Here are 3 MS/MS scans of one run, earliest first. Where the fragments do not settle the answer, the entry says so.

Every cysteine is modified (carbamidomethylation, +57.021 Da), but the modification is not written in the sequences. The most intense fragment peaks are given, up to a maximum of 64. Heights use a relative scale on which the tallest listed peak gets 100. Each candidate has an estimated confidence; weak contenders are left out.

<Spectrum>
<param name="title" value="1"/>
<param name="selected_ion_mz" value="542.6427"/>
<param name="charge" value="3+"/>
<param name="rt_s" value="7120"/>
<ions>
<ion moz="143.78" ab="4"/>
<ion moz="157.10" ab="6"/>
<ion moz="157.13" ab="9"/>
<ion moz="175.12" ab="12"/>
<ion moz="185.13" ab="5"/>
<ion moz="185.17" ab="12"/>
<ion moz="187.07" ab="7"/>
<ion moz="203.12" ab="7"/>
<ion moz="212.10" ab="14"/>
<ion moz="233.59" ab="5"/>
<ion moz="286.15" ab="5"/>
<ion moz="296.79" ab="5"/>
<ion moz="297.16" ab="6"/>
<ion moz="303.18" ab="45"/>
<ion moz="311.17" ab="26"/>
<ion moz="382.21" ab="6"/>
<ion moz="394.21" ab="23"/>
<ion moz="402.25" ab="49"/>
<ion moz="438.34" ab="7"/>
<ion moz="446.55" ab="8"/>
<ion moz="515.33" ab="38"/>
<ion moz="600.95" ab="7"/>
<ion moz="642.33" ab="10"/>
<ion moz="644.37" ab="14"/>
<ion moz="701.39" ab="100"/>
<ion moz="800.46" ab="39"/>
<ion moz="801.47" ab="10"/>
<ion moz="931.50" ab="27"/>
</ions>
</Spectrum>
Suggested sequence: IAPNVTVMVGELVGAR (prob. 99%)
PTMs: none | Chemical formula: C71H124N20O21S | Monoisotopic mass: 1624.8971 Da | Bond coverage: 9 of 15 | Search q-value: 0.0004 | Protein's organism: Mus musculus | Precursor neutral mass: 1624.906 Da | Residues the ladder does not order: I1-A2, P3-V7, G14-A15
Peak annotations: {"VG internal": 157.10, "a2": 157.13, "y1": 175.12, "b2": 185.13, "GE internal": 187.07, "PN internal": 212.10, "y3-NH3": 286.15, "y3": 303.18, "PNV internal": 311.17, "APNV internal": 382.21, "y4": 402.25, "y5": 515.33, "PNVTVM internal": 642.33, "y6": 644.37, "y7": 701.39, "y8": 800.46, "y9": 931.50}

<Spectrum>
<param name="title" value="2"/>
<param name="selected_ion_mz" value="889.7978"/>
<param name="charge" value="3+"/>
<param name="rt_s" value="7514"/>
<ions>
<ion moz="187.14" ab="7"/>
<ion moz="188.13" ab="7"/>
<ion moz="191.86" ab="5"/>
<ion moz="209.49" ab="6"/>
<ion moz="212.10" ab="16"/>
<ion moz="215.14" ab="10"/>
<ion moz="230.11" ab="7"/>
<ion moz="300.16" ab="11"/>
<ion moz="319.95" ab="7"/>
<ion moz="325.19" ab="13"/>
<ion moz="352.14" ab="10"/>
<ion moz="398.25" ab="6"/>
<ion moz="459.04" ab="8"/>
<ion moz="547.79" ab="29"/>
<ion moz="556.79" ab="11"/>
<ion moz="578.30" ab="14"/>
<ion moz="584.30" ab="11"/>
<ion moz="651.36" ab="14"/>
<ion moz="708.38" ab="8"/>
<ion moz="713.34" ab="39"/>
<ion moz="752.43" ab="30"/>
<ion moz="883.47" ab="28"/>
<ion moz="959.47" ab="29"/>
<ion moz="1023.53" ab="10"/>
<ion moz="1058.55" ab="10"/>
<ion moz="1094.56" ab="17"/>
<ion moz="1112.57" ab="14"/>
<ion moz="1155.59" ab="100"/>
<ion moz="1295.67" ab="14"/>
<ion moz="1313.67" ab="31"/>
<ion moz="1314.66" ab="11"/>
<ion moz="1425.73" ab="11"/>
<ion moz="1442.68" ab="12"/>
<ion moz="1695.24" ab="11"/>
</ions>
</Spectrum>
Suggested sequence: DAIKPNLMQTLEGTPVFVHAGPFAN (prob. 90%)
PTMs: none | Chemical formula: C121H187N31O35S | Monoisotopic mass: 2666.3527 Da | Bond coverage: 10 of 24 | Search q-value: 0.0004 | Precursor neutral mass: 2666.372 Da | Residues the ladder does not order: D1-I3, K4-L7, Q9-T10, G13-T14, F17-V18, H19-N25
Peak annotations: {"TL-CO internal": 187.14, "PN internal": 212.10, "TL internal": 215.14, "QT internal": 230.11, "b3": 300.16, "PNL internal": 325.19, "b10-H2O²⁺": 547.79, "b10²⁺": 556.79, "y11²⁺": 578.30, "y7": 713.34, "b7": 752.43, "b8": 883.47, "y9": 959.47, "y10": 1058.55, "b10-H2O": 1094.56, "b10": 1112.57, "y11": 1155.59, "y13-H2O": 1295.67, "y13": 1313.67, "y14": 1442.68}

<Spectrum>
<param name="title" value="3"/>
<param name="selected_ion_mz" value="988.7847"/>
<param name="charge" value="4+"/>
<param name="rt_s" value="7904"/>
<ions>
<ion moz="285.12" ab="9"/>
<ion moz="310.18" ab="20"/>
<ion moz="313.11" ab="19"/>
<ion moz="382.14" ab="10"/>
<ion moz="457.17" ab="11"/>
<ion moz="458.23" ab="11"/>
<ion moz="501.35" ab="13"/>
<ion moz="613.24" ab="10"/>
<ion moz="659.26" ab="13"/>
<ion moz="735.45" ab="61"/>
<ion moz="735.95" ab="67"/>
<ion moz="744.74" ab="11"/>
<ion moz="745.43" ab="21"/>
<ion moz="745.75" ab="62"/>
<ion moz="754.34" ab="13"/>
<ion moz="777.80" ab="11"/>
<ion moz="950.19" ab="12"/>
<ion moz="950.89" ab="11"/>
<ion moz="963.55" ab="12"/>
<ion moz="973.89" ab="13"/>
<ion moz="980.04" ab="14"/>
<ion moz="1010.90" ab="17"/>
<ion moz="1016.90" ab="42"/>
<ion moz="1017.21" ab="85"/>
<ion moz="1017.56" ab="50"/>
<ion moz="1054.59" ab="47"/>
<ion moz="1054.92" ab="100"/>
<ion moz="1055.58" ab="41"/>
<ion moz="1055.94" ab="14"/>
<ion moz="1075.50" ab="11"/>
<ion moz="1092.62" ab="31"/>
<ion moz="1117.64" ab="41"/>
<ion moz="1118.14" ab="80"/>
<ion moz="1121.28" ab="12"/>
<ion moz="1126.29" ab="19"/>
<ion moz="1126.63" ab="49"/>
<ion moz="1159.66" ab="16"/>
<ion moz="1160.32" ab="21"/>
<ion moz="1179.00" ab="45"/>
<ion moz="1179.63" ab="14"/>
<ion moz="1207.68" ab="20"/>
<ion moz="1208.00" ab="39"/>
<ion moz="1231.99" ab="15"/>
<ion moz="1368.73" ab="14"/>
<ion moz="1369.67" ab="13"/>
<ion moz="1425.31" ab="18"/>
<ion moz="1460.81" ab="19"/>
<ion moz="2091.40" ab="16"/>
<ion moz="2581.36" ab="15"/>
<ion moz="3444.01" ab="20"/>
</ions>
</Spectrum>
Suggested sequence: DGSASGTTLLEALDCILPPTRPTDKPLRLPLQDVYK isolated at M+1 (prob. 70%); or DGSASGTTLLEALDCILPPTRPTDKPLRLPLQ(+0.98)DVYK (prob. 10%); or something unlisted (prob. 20%)
A deamidated peptide is hard to tell from a heavier isotope of the unmodified one.
Protein's organism: Mus musculus | Precursor neutral mass: 3951.110 Da (M+1 peak)
Peak annotations (top candidate): {"y2": 310.18, "b4-H2O": 313.11, "b6-H2O": 457.17, "b8-H2O": 659.26, "y12²⁺": 735.45, "y12²⁺ isotope": 735.95, "y19³⁺": 745.43, "y24³⁺": 950.19, "y25³⁺": 973.89, "y26³⁺": 1016.90, "y27³⁺": 1054.59, "y27³⁺ isotope": 1054.92, "y19²⁺": 1117.64, "y19²⁺ isotope": 1118.14, "y30³⁺": 1159.66, "y32³⁺": 1207.68}

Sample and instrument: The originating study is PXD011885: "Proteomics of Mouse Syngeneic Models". The biological material was derived from Mus musculus. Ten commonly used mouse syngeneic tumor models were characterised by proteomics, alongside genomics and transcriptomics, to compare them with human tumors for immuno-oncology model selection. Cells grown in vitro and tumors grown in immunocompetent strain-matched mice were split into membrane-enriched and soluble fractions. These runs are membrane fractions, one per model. Lysis in 100 mM sodium carbonate; 20,000 g pellet as membrane fraction solubilised in RIPA; FASP digestion with trypsin/LysC; nano-LC C18 EASY-Spray column on Q Exactive, label-free (LFQ). Protease: trypsin. Tandem mass spectra were obtained on Q Exactive by means of HCD fragmentation.